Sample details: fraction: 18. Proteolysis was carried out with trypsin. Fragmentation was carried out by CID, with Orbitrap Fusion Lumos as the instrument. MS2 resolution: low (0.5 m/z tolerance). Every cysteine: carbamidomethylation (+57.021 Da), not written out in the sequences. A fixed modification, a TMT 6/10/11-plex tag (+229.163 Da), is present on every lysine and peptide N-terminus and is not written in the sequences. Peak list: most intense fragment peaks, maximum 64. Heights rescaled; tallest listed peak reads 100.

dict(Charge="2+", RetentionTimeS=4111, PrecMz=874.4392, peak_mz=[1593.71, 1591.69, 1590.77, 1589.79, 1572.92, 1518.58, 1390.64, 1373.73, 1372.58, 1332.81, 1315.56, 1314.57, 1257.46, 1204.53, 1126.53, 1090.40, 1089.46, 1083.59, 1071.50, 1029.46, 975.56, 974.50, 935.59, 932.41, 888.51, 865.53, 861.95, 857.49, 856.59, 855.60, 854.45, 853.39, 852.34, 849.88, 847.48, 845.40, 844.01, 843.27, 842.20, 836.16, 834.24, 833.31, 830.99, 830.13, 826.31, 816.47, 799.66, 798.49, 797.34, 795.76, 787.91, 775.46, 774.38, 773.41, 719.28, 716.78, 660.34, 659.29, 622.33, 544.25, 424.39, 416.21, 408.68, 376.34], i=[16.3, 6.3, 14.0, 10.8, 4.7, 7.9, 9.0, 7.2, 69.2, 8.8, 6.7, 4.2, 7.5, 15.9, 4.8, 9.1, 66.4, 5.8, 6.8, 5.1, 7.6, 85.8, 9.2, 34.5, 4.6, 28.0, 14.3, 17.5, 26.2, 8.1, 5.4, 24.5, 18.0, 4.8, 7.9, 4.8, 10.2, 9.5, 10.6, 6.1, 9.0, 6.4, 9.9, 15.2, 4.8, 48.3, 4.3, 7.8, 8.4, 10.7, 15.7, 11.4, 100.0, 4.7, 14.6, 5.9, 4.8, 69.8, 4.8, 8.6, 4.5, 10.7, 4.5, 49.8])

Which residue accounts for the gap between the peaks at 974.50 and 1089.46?
The observed gap, 114.96, agrees with the residue mass of aspartate (D), 115.03.

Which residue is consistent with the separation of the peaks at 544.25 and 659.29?
Difference 115.04, in line with aspartate (D) (residue mass 115.03).

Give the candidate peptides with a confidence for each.
WQDDTGPPMDK
Estimated confidence: 0.99
Not ruled out: none found

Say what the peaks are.
y1 at 376.34, y5²⁺ at 408.68, b1 at 416.21, b2 at 544.25, y3 at 622.33, b3 at 659.29, b3 13C at 660.34, y4 at 719.28, b4 at 774.38, b4 13C at 775.46, y5 at 816.47, a5 at 847.48, prec-H2O²⁺ at 865.53, b6 at 932.41, y7 at 974.50, y7 13C at 975.56, b7 at 1029.46, y8-H2O at 1071.50, y8 at 1089.46, y8 13C at 1090.40, b8 at 1126.53, y9 at 1204.53, b9 at 1257.46, y10-H2O at 1314.57, y10-NH3 at 1315.56, b10 at 1372.58, b10 13C at 1373.73

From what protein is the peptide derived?
Inactive rhomboid protein 2 (RHBDF2, Q6PJF5), residues 526 to 536.

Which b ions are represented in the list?
b1, b2, b3, b4, b6, b7, b8, b9 and b10.

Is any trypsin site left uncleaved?
Missed sites: 0.

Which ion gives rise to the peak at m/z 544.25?
The signal at m/z 544.25 corresponds to b2, namely the first 2 residues (WQ), charge 1+.